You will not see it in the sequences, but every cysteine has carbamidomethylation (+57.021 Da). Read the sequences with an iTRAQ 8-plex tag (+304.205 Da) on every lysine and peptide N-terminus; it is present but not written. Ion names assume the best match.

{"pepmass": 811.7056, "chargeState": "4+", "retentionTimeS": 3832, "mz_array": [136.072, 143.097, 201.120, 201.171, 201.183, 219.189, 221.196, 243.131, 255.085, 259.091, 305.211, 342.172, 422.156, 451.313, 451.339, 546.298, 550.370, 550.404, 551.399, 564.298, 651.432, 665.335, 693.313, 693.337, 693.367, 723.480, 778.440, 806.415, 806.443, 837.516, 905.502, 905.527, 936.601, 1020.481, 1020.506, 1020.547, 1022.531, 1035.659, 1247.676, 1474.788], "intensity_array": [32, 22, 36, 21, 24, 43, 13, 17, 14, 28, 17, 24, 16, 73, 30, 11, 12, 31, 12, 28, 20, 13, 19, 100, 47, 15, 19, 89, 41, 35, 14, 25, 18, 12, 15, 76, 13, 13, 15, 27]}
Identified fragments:
y(1) 451.313
y(3) 651.432
b(3) 564.298
b(4) 693.337
b(5) 806.415
b(6) 905.502
b(7) 1020.506
b(11) 1474.788
internal EEY 422.156
whole tag 305.211
Matches:
1) SGDEIVDINNLEEYISLVVDATVK	90%
Modifications: only the fixed ones; Molecular formula: C129[13C]14H235N33[15N]2O49; Error: +16.9 ppm; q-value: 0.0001; Observed mass: 3242.793 Da

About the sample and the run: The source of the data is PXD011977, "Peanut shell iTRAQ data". Sample source (organism): Arachis hypogaea. Sample details: run type: fraction series; material: shell; extract: high-pH reversed-phase peptide fraction; itraq channels: mixed treatment conditions. Peptides were produced with trypsin as the protease. The instrument in this experiment was TripleTOF 5600.